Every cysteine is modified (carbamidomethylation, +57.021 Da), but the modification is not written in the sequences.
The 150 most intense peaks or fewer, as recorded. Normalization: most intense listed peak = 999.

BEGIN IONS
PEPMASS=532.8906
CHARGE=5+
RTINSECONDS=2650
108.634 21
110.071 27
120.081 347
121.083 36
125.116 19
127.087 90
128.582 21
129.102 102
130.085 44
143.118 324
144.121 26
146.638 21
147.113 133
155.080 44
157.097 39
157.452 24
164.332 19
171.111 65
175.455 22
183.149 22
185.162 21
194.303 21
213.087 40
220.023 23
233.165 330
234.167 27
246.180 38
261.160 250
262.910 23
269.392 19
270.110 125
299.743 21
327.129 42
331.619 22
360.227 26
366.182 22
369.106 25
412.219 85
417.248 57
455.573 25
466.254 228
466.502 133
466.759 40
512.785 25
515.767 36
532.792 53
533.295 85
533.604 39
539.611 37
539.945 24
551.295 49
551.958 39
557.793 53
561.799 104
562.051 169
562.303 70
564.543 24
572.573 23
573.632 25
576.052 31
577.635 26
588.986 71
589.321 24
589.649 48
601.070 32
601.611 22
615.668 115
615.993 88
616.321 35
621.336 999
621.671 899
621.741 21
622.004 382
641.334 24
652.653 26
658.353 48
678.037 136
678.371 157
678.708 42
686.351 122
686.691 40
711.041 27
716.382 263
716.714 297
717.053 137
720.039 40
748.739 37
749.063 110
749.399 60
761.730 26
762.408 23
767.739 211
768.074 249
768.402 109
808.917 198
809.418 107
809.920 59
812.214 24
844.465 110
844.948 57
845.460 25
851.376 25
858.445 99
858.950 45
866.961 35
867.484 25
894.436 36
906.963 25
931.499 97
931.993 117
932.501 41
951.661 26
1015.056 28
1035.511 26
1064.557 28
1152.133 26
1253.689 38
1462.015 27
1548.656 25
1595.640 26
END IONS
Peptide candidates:
- FLVGPDGIPIMRWHHRTTVSNVK, 99%
Modifications: none; Elemental formula: C121H190N36O30S; Calculated mass: 2659.4169 Da; Explained intensity: 66%; Cleavages seen: 13 of 22; Protein match: Glutathione peroxidase 3 (GPX3, P22352); Observed mass: 2659.417 Da
Peak identities: 110.071 imm. H; 120.081 imm. F; 121.083 imm. F iso1; 127.087 int(GP-CO); 129.102 y1-H2O; 130.085 y1-NH3; 143.118 int(GI-CO); 144.121 int(GI-CO) iso1; 147.113 y1; 155.080 int(GP); 157.097 int(VG); 171.111 int(GI); 213.087 int(PD); 233.165 a2; 234.167 a2 iso1; 246.180 y2; 261.160 b2; 270.110 int(GPD); 327.129 int(GPDG); 360.227 b3; 417.248 b4; 455.573 y11+++; 512.785 y9-NH3++; 551.295 y13+++; 588.986 y14+++; 589.321 y14+++ iso1; 621.336 y15+++; 621.671 y15+++ iso1; 622.004 y15+++ iso2; 658.353 a7; 678.037 y17+++; 678.371 y17+++ iso1; 678.708 y17+++ iso2; 686.351 b7; 716.382 y18+++; 716.714 y18+++ iso1; 717.053 y18+++ iso2; 748.739 y19+++; 767.739 b20+++; 768.074 b20+++ iso1; 768.402 b20+++ iso2; 931.499 y15++; 931.993 y15++ iso1; 932.501 y15++ iso2

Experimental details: The origin of the sample is Homo sapiens. Protease for the digest: trypsin. Precursor fragmentation: HCD.